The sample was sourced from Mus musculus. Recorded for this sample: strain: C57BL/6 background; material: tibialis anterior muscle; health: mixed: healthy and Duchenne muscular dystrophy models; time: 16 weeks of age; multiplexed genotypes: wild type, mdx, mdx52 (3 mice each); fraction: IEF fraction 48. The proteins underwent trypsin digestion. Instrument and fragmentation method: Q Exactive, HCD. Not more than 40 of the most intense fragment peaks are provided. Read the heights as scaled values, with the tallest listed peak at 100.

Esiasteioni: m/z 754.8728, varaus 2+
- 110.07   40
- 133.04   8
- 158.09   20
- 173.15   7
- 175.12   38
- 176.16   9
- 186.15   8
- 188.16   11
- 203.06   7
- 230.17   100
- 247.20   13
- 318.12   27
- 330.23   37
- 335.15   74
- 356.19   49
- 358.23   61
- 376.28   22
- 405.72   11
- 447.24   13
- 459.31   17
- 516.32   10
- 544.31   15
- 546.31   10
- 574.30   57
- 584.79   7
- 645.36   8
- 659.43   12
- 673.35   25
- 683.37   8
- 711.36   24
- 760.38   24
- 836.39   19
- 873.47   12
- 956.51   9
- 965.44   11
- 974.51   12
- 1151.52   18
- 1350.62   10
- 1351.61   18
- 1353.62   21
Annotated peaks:
175.12,y1 +R
335.15,y2 +C(+57.02)
836.39,y7
965.44,y8 +E
1151.52,y9 +W
358.23,b1 +(+229.16)-Q
544.31,b2 +W
673.35,b3 +E
760.38,b4 +S
873.47,b5 +L
974.51,b6 +T
158.09,y1-NH3
318.12,y2-NH3
956.51,b6-H2O
330.23,a1
516.32,a2
645.36,a3
133.04,imm(C(cam))
230.17,tag ion
Best hit: (+229.16)-QWESLTAEC(+57.02)R, probability 99%
Mods: a TMT 6/10/11-plex tag on the N-terminus and carbamidomethylation on C9; Precursor mass error: +1.2 ppm; Bond coverage: 8 of 9; Taxon: Mus musculus; Observed mass: 1507.731 Da; Stretches of unproven order: A7-E8